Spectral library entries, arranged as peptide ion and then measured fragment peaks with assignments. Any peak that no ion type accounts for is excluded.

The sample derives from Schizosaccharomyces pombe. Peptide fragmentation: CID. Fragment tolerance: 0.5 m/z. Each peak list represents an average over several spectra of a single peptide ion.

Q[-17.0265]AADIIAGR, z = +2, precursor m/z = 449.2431
(232.20, 2542) "y2"
(303.20, 7720) "y3"
(369.20, 1382) "b4"
(416.30, 10000) "y4"
(440.10, 9375) "precursor-H2O^2+"
(454.30, 883) "a5"
(482.30, 6689) "b5"
(529.40, 1619) "y5"
(595.30, 7437) "b6"
(666.30, 4153) "b7"
(723.40, 387) "b8"
Posterior probability: 90%

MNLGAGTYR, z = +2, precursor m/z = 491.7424
(229.10, 640) "b2-NH3"
(246.10, 3435) "b2"
(338.30, 566) "y2"
(359.20, 2578) "b3"
(360.20, 526) "b3 13C"
(369.20, 545) "y7^2+"
(439.20, 842) "y3"
(470.20, 3110) "b5-NH3"
(482.50, 10000) "precursor-H2O^2+"
(567.20, 2344) "y5"
(624.40, 9150) "y6"
(625.30, 1895) "y6 13C"
(737.40, 6167) "y7"
(738.40, 1270) "y7 13C"
(851.40, 1075) "y8"
Posterior probability: 99%

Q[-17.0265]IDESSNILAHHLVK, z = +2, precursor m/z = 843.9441
(496.30, 841) "y4"
(556.10, 909) "b5"
(566.50, 1092) "y10^2+"
(609.70, 1501) "y11^2+"
(633.20, 1482) "y5"
(674.50, 2122) "y12^2+"
(704.30, 2544) "y6"
(721.40, 4307) "b13^2+"
(731.80, 736) "y13^2+"
(739.20, 666) "b7-H2O"
(756.90, 1262) "b7"
(770.80, 10000) "b14^2+"
(817.50, 3618) "y7"
(834.90, 1495) "precursor-H2O^2+"
(870.20, 3357) "b8"
(930.60, 754) "y8"
(983.50, 796) "b9"
(1044.50, 723) "y9"
(1131.70, 749) "y10"
(1191.20, 1335) "b11"
(1328.40, 1221) "b12"
(1441.40, 1813) "b13"
(1540.60, 719) "b14"
Posterior probability: 99%

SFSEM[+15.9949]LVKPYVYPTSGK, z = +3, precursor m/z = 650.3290
(207.10, 547) "a2"
(489.30, 1357) "y5"
(506.40, 10000) "y9^2+"
(570.40, 6880) "y10^2+"
(634.30, 1100) "y6-H2O"
(640.50, 1503) "b11-H2O^2+"
(676.50, 728) "y12^2+"
(693.30, 767) "b6-H2O"
(731.10, 637) "b12^2+"
(750.20, 1075) "y13^2+"
(751.40, 1207) "y7"
(752.40, 456) "y7 13C"
(792.20, 2981) "b7-H2O"
(810.30, 4485) "b7"
(811.30, 1411) "b7 13C"
(814.60, 1864) "y14^2+"
(858.10, 9668) "y15^2+"
(938.40, 3105) "b8"
(939.40, 837) "b8 13C"
(1011.40, 3728) "y9"
(1012.50, 1300) "y9 13C"
Posterior probability: 99%